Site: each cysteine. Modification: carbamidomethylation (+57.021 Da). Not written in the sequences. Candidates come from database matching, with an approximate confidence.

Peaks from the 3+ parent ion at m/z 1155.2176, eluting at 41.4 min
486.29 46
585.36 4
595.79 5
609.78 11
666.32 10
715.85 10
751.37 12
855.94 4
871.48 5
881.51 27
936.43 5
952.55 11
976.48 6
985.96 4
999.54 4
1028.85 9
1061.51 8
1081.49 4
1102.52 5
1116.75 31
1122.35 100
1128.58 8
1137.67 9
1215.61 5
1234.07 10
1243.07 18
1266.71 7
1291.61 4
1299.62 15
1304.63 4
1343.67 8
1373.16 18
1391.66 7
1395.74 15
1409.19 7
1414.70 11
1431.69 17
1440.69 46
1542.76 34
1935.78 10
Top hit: GPGAPGLAHLQESQAGS[Phospho]DTDVEEGKAPQAVPLEK
Posterior probability: 75%
Runners-up: GPGAPGLAHLQESQAGSDT[Phospho]DVEEGKAPQAVPLEK (25%)
The doubt is over which residue is modified.
Protein: Mediator of DNA damage checkpoint protein 1 (MDC1, Q14676)
Protein's organism: Homo sapiens
Measured neutral mass: 3462.631 Da
Annotated peaks (best match): y4 486.29 | y5 585.36 | y16^2+ 855.94 | b10 871.48 | y8 881.51 | b20-98^2+ 936.43 | y9 952.55 | y19-98^2+ 976.48 | b21-98^2+ 985.96 | b11 999.54 | b12 1128.58 | y11 1137.67 | b13 1215.61 | b26-98^2+ 1243.07 | y12 1266.71 | b27-98^2+ 1291.61 | y25-98^2+ 1304.63 | b14 1343.67 | y26-98^2+ 1373.16 | y13 1395.74 | b15 1414.70 | b30-98^2+ 1440.69

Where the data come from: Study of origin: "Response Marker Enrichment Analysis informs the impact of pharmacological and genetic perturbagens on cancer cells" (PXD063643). Derived from Homo sapiens. Conditions of this sample: strain: HL-60; material: acute myeloid leukaemia cell line cells; health: acute myeloid leukaemia; extract: phosphopeptide enrichment (TiO2). Digestion enzyme: trypsin. The mass spectrometer used for acquisition was Q Exactive.